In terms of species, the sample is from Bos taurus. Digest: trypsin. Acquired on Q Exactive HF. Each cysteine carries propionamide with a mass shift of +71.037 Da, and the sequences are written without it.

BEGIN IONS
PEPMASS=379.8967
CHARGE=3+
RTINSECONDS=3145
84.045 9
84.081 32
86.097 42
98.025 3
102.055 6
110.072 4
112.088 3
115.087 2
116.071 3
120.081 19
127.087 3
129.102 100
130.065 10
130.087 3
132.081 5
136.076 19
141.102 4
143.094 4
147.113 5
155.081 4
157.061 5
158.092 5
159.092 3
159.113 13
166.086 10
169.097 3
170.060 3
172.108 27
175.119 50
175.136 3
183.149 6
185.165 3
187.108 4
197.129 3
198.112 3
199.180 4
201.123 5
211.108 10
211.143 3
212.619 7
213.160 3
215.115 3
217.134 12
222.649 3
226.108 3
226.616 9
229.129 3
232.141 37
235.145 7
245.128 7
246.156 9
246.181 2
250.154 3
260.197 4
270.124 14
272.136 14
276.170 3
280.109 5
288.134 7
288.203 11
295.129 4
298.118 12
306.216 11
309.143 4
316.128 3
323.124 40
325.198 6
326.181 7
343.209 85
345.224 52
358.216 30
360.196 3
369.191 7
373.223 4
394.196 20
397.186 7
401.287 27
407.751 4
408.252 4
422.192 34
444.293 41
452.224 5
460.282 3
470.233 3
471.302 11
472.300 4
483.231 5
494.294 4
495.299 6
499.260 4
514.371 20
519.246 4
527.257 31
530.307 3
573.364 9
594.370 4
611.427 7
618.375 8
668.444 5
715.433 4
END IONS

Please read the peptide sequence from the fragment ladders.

Precursor (3+) at m/z 379.8967: neutral mass 1136.668 Da.

Stepping through the y ions from the C-terminus, beginning from water plus a proton (19.018):
y1 175.119: +156.101 = R
y2 288.203: +113.084 = L/I
y3 401.287: +113.084 = L/I
y4 514.371: +113.084 = L/I
y5 611.427: +97.056 = P
y6 668.444: +57.017 = G
From the end of the y ladder to the whole peptide (MH+): 469.23 = an unresolved gap

From a start of one proton (1.007), the b ions read from the N-terminal end:
b2 272.136: +271.129 = maybe D + R; order not shown
b3 369.191: +97.055 = P
b4 470.233: +101.042 = T
b5 527.257: +57.024 = G

Putting the steps together: <271.129>PTGPLLLR. This is not a full sequence. Any L could be I.

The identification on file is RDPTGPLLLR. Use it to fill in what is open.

RD weighs 271.128, for the gap of 271.129.
Whole peptide: calculated 1136.667 Da, measured 1136.668.

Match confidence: 99%
Explained peaks: imm. L/I = 86.10, imm. R-NH3 = 112.09, y1-NH3 = 158.09, y1 = 175.12, b4-H2O(2+) = 226.62, b2 = 272.14, y2 = 288.20, y5(2+) = 306.22, b7-H2O(2+) = 360.20, b3 = 369.19, y3 = 401.29, b4-H2O = 452.22, b4 = 470.23, a5 = 499.26, y4 = 514.37, b5 = 527.26, y5 = 611.43, y6 = 668.44